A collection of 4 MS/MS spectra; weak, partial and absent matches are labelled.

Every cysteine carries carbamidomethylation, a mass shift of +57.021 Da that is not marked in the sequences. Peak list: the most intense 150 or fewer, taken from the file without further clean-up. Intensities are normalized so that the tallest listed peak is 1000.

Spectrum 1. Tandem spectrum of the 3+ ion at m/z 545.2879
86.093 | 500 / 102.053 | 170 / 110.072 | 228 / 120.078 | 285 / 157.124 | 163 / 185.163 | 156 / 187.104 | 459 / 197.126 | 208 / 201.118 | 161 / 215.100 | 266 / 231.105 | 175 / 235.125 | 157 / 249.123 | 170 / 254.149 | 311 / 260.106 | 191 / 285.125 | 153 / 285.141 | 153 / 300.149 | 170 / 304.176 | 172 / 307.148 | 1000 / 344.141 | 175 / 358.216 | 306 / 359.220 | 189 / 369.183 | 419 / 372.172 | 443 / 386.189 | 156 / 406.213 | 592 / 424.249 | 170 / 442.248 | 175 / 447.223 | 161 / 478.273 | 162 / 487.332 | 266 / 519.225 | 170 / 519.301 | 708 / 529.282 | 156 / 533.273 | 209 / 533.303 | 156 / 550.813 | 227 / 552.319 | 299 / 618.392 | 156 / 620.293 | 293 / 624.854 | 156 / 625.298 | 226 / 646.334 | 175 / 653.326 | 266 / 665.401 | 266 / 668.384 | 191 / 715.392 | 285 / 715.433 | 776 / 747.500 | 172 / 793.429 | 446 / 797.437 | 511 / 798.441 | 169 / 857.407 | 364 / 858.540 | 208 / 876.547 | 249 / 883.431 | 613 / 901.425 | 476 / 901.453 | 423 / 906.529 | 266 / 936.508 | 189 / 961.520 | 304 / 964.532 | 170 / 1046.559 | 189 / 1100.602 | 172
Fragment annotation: 307.148 y2 | 406.213 y3 | 519.301 y4 | 358.216 y6^2+ | 1100.602 y9 | 715.392 y12-H2O^2+ | 369.183 b4-H2O | 901.425 b8-H2O | 372.172 internal-SFH | 110.072 H immonium
Proposed sequence: EGISFHFTPVLVCK
P(correct): 0.80
Could also be: -

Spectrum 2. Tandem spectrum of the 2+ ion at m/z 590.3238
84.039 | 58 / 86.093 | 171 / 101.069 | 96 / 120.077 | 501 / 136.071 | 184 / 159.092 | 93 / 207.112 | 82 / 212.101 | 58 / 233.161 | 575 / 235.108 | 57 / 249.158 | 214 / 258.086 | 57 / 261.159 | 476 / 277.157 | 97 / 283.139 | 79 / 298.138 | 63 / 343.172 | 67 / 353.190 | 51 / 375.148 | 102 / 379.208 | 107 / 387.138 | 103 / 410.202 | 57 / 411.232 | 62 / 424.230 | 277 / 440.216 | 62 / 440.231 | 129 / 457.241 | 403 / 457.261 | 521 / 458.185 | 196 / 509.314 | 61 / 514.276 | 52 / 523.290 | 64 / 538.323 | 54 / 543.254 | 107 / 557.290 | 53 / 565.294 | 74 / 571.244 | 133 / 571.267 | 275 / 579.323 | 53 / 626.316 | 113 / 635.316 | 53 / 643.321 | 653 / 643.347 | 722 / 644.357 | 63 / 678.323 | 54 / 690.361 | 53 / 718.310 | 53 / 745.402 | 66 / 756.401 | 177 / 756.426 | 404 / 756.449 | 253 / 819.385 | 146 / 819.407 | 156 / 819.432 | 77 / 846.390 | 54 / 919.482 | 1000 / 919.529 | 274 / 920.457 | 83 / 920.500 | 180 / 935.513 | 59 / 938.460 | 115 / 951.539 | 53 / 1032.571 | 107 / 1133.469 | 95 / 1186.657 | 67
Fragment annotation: 457.261 y4 | 643.321 y5 | 756.426 y6 | 919.482 y7 | 1032.571 y8 | 261.159 b2 | 424.230 b3 | 343.172 y3-NH3 | 440.231 y4-NH3 | 626.316 y5-NH3 | 233.161 a2 | 277.157 internal-LY | 159.092 W immonium
Proposed sequence: FLYIWPNAR
P(correct): 0.90
Could also be: -
PTMs: none
Error: +7.9 ppm
Share of listed intensity explained: 41%
Cleavages seen: 5 of 8
Protein: Methylcrotonoyl-CoA carboxylase beta chain, mitochondrial (MCCC2, Q9HCC0)
Location: 461-469

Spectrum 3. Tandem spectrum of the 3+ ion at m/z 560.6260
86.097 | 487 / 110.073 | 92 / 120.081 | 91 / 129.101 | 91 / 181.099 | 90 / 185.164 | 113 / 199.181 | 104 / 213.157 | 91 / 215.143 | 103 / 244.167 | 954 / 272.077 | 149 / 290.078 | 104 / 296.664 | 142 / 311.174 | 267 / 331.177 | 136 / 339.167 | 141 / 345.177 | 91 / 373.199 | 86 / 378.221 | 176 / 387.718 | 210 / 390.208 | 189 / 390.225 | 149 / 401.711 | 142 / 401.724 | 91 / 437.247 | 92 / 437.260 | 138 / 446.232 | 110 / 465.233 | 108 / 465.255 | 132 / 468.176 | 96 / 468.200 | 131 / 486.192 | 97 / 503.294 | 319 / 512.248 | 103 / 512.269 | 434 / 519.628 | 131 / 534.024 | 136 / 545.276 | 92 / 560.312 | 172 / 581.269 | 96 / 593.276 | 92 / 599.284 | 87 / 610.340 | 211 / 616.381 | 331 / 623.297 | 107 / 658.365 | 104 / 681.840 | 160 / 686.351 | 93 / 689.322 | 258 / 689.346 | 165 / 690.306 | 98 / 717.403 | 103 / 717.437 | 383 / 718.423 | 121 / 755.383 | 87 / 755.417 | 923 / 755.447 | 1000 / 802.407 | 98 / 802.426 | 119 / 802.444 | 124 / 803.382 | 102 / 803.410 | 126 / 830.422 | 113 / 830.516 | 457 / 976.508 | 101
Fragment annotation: none
Proposed sequence: none found

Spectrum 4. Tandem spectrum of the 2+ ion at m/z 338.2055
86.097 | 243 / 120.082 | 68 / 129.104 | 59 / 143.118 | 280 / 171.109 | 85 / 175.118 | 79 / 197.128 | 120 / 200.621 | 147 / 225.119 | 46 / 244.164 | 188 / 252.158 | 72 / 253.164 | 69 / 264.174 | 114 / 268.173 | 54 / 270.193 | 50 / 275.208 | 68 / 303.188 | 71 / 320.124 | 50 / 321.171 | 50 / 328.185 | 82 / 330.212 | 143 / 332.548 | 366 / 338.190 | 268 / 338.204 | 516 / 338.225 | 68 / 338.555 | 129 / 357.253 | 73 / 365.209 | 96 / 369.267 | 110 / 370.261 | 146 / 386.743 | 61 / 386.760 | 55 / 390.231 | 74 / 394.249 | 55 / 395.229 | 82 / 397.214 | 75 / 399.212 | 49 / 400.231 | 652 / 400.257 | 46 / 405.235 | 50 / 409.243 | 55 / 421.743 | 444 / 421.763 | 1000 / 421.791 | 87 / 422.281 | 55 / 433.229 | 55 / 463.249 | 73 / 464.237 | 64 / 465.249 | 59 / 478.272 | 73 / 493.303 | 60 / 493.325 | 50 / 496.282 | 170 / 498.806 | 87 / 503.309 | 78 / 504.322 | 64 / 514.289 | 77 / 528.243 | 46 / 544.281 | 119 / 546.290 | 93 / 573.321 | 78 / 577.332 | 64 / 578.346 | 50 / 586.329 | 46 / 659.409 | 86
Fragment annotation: none
Proposed sequence: no confident match

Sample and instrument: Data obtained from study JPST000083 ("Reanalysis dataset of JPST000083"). Sample species: Homo sapiens. The digest was prepared with trypsin. The experiment used TripleTOF 5600 as its mass spectrometer.